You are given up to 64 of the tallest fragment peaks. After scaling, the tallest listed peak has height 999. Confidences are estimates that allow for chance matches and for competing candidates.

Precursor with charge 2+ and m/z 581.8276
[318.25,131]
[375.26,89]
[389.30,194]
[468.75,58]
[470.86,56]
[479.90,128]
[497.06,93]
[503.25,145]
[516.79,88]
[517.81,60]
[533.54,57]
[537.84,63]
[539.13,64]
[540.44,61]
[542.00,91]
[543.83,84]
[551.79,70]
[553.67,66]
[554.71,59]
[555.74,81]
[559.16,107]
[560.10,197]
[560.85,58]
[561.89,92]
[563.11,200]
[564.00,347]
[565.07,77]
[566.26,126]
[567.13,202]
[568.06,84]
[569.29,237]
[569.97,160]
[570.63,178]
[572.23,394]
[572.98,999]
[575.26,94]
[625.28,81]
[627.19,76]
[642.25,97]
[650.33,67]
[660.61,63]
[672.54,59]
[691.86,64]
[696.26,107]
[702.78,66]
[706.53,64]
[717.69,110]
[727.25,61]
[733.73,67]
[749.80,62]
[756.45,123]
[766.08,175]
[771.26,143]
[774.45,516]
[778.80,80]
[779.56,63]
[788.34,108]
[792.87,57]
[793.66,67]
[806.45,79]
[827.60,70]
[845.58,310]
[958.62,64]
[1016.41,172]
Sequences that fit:
* GFIAGTLQDLK - 0.99
Bonds covered: 7 of 10; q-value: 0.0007; Residues the ladder does not order: G1-F2, T6-L7, D9-L10
What each peak is:
318.25	b3
375.26	y3
389.30	b4
479.90	y9^2+
503.25	y4
572.98	precursor-H2O^2+
642.25	b7-H2O
717.69	y6
756.45	y7-H2O
774.45	y7
788.34	b8
827.60	y8-H2O
845.58	y8
958.62	y9
1016.41	b10

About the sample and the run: The study's record names Bathymodiolus thermophilus and Bathymodiolus azoricus. Proteins were subjected to digestion with trypsin. Fragment m/z values are accurate only to about 0.5.